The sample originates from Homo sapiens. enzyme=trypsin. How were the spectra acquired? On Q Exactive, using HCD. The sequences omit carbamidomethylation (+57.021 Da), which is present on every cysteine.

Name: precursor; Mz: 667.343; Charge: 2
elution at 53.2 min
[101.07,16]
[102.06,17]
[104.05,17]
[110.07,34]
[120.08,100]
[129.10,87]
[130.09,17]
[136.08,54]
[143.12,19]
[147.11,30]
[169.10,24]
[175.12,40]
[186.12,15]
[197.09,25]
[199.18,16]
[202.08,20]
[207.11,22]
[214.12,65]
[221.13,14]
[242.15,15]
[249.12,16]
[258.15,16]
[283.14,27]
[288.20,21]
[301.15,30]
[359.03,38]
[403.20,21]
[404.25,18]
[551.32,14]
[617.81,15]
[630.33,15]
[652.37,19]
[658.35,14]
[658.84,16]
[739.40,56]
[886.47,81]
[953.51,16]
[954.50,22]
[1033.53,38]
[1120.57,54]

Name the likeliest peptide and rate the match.
VNSFFSTFKEK
Chance of being right: 99%

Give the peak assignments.
102.06 -> immonium E; 120.08 -> immonium F; 129.10 -> y1-H2O; 130.09 -> y1-NH3; 147.11 -> y1; 186.12 -> a2; 197.09 -> b2-NH3; 202.08 -> internal NS; 214.12 -> b2; 221.13 -> internal TF-CO; 249.12 -> internal TF; 258.15 -> y2-H2O; 283.14 -> b3-H2O; 301.15 -> b3; 404.25 -> y3; 551.32 -> y4; 617.81 -> y10++; 652.37 -> y5; 739.40 -> y6; 886.47 -> y7; 1033.53 -> y8; 1120.57 -> y9

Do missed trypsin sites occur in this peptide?
The enzyme failed to cut after K9, giving a count of 1.

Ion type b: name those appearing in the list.
b2 and b3.